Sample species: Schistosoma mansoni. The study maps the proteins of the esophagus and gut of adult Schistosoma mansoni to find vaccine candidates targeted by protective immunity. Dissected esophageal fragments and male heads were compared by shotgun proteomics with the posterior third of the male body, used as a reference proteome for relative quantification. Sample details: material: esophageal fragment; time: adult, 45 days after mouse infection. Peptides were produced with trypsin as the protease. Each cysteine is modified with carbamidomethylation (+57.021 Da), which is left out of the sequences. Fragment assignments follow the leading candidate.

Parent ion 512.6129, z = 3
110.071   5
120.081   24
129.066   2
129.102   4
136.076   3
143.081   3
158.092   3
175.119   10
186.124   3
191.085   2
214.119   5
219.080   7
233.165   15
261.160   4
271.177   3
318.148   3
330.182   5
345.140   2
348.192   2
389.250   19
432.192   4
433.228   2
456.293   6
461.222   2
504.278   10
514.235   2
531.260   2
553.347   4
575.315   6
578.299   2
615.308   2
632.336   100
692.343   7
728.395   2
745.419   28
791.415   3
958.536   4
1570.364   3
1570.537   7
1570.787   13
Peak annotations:
632.336  y6
745.419  y7
120.081  immonium F
389.250  y3
233.165  a2
504.278  y4
175.119  y1
692.343  b6
219.080  internal-SM
575.315  y5
214.119  internal-VN
330.182  b3-18
958.536  y9
261.160  b2
432.192  internal-SMVN
186.124  y3-18(2+)
271.177  y2-17
318.148  internal-SMV
158.092  y1-17
791.415  b7
615.308  y6-17
578.299  b5
461.222  b4-18
348.192  b3
191.085  internal-SM-28
345.140  internal-GADT
129.066  internal-GA
728.395  y7-17
Top hit: FISMVNVLGADTLR
How sure: almost certain
Modifications: none | Precursor error: -0.6 ppm | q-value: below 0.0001 | Order not shown by the fragments: F1-I2, M4-V5, T12-L13